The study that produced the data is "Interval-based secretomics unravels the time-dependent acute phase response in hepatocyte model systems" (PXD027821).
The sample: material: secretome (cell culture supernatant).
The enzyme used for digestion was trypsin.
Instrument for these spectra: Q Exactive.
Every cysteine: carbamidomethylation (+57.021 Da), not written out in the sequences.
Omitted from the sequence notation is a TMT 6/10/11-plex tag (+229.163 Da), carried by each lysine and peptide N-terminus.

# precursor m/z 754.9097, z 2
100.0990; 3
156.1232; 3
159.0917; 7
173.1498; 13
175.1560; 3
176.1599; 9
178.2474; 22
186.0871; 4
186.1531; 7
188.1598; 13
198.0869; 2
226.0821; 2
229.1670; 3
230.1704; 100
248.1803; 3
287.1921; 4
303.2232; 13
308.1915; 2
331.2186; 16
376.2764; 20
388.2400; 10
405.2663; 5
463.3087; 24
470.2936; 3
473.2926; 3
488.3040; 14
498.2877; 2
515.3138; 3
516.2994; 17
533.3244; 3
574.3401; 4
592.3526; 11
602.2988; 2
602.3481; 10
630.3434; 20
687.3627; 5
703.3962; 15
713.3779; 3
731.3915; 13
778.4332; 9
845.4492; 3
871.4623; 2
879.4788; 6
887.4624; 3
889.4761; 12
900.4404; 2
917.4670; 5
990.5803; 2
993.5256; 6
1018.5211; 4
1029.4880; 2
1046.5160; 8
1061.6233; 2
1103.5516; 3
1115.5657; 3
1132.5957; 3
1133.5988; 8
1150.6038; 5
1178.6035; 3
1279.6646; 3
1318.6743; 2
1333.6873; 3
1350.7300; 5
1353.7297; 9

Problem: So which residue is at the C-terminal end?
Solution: That is lysine (K).

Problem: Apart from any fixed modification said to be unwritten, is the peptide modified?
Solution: No, there is none to report.

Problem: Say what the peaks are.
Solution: cleaved tag 230.1704 | y2 463.3087 | y1 376.2764 | b4 630.3434 | b3 516.2994 | b1 331.2186 | a5 703.3962 | a3 488.3040 | a1 303.2232 | b5 731.3915 | a6 889.4761 | y3 592.3526 | a4 602.3481 | b2 388.2400 | y4 778.4332 | b7 1046.5160 | imm W 159.0917 | y5 879.4788 | y6 993.5256 | b6 917.4670 | y3-H2O 574.3401 | a7 1018.5211 | int. GQ 186.0871 | b5-H2O 713.3779 | y8 1178.6035 | b3-H2O 498.2877 | b7-NH3 1029.4880 | b6-NH3 900.4404

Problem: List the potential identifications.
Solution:
* TGQNTWESK	99%

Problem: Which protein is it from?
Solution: Protein-L-isoaspartate O-methyltransferase domain-containing protein 1 (PCMTD1, Q96MG8), residues 201 to 209.

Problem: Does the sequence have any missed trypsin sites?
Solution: Missed cleavages: none.